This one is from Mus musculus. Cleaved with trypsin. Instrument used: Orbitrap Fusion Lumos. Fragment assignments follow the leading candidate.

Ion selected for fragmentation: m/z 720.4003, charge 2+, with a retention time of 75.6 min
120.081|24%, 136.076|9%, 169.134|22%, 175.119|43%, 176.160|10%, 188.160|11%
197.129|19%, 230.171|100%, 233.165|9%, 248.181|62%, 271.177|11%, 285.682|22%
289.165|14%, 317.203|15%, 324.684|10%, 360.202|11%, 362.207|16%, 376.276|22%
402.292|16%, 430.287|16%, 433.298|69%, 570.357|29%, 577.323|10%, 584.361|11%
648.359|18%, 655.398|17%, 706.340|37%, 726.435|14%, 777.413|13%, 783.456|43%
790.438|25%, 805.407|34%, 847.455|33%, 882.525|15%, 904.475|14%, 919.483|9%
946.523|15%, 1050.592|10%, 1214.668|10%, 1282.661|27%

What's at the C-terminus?
Arginine [R].

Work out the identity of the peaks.
175.12,y1 +R
1050.59,y10
706.34,b5
805.41,b6 +V
904.48,b7 +V
271.18,y2-NH3
362.21,a1
777.41,a6
120.08,imm. F
230.17,whole tag

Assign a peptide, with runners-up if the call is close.
(tmt)-C(cam)GTTGVVTFIR (confidence 0.99)

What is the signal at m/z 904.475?
The signal at m/z 904.475 corresponds to b7, namely the first 7 residues (CGTTGVV), charge 1+.

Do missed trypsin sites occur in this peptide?
None were missed.

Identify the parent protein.
Protein phosphatase 1E (Ppm1e, Q80TL0), residues 325 to 335.